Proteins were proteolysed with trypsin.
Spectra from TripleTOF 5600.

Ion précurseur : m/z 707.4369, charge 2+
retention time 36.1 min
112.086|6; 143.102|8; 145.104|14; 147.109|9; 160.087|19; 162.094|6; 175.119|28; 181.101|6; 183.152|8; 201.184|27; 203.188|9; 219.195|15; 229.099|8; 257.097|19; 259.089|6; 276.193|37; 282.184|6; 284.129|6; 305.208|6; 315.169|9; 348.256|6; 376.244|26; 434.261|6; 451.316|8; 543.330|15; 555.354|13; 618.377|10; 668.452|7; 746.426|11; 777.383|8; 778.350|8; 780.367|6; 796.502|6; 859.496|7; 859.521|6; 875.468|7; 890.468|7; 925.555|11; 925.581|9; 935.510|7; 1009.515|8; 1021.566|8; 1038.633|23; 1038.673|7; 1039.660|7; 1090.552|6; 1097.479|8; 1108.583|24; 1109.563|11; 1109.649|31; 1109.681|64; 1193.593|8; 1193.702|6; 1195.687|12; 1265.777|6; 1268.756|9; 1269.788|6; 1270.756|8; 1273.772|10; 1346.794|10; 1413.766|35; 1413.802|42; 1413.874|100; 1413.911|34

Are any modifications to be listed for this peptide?
Yes. Reportable: an iTRAQ 8-plex tag on the N-terminus.

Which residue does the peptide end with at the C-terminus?
R, that is, arginine.

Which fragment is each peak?
* 175.119 = y(1)
* 555.354 = y(5)
* 668.452 = y(6)
* 796.502 = y(7)
* 925.555 = y(8)
* 1038.633 = y(9)
* 376.244 = b(1)
* 618.377 = b(3)
* 746.426 = b(4)
* 859.521 = b(5)
* 348.256 = a(1)
* 1413.874 = prec
* 112.086 = immonium R-NH3

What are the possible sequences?
[iTRAQ8plex]-ALEQLPLAVR (near certain)

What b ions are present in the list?
b1, b3, b4 and b5.

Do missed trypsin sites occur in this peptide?
The peptide contains none.

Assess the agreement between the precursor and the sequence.
The m/z should be 707.4402 in theory, so the error is -4.6 ppm.